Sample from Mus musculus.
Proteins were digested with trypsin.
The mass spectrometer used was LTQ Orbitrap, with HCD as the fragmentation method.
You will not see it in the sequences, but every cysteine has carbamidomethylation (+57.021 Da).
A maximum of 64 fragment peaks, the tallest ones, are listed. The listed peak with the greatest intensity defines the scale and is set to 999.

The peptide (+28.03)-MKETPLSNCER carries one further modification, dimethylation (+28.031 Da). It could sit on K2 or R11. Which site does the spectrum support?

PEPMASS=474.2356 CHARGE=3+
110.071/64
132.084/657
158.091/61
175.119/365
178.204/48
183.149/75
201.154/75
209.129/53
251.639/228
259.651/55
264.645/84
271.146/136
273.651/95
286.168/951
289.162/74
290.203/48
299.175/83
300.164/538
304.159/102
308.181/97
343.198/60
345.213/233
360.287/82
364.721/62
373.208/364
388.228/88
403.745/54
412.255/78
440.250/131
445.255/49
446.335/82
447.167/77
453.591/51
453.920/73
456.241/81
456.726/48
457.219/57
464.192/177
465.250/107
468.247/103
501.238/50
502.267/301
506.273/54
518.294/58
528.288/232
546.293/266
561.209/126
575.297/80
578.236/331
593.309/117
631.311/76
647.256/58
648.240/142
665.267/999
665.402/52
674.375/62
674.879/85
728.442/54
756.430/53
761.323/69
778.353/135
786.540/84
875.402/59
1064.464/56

Looking at y1 at 175.119, y4 at 578.236 and y5 at 665.267, the match is with K2, not with R11. The answer is K2, corresponding to (+28.03)-MK(+28.03)ETPLSNCER.

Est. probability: 0.90
Assigned peaks:
y5: 665.267
a1: 132.084
y1: 175.119
y4: 578.236
b4: 546.293
b4-18: 528.288
y3: 464.192
y5-17: 648.240
y6: 778.353
y4-17: 561.209
y2: 304.159
b4^2: 273.651
b4-18^2: 264.645
b2-17: 299.175
y3-17: 447.167
y10^2: 631.311
y6-17: 761.323
y1-17: 158.091
y7: 875.402
y5-18: 647.256
a6: 728.442
b6: 756.430
b3: 445.255